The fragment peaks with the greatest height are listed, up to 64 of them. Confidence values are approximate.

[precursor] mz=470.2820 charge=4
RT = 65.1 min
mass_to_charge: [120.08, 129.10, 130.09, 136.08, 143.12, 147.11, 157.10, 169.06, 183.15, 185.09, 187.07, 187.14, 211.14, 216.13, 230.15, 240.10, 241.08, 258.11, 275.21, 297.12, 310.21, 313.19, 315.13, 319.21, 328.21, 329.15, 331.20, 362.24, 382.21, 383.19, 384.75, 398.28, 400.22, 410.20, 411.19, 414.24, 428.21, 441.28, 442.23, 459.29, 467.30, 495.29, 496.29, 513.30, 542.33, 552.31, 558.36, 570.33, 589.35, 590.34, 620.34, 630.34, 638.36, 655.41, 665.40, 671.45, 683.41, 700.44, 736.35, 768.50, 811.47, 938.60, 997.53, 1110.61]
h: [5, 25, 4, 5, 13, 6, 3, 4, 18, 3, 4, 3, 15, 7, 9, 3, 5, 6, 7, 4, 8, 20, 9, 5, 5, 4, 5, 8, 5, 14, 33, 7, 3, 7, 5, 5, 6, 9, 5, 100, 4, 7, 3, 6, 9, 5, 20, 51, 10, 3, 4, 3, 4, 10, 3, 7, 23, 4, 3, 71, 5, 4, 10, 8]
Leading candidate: KLGVDGIQEGIPLVPSKK 99%
Modified residues: none
Molecular formula: C85H148N22O25
Precursor mass error: +0.2 ppm
Intensity explained: 83%
Backbone bonds with an ion: 14 of 17
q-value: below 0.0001
Neutral mass: 1877.099 Da
Identified fragments: 129.10 [y_1-H2O], 130.09 [y_1-NH3], 147.11 [y_1], 157.10 [int. GV], 169.06 [int. EG-H2O], 183.15 [int. IP-CO], 185.09 [int. PS], 187.07 [int. EG], 211.14 [int. IP], 216.13 [int. SK], 230.15 [y_4^2], 240.10 [int. QE-H2O], 258.11 [int. QE], 275.21 [y_2], 297.12 [int. QEG-H2O], 310.21 [int. PLV], 313.19 [int. PSK], 315.13 [int. QEG], 329.15 [int. GVDG], 362.24 [y_3], 384.75 [y_7^2], 398.28 [b_4], 428.21 [int. GIQE], 441.28 [y_4-H2O], 459.29 [y_4], 495.29 [b_5-H2O], 513.30 [b_5], 542.33 [a_6], 552.31 [b_6-H2O], 558.36 [y_5], 570.33 [b_6], 589.35 [y_11-H2O^2], 655.41 [a_7], 665.40 [b_7-H2O], 671.45 [y_6], 683.41 [b_7], 768.50 [y_7], 811.47 [b_8], 938.60 [y_9], 997.53 [b_10], 1110.61 [b_11]

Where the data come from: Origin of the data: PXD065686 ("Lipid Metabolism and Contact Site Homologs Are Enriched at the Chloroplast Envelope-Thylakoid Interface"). Sample species: Lathyrus oleraceus. Experimental condition: material: chloroplast membrane fraction; extract: sucrose gradient membrane fraction, in-gel tryptic digest. Digest: trypsin. Data acquired on Orbitrap Eclipse.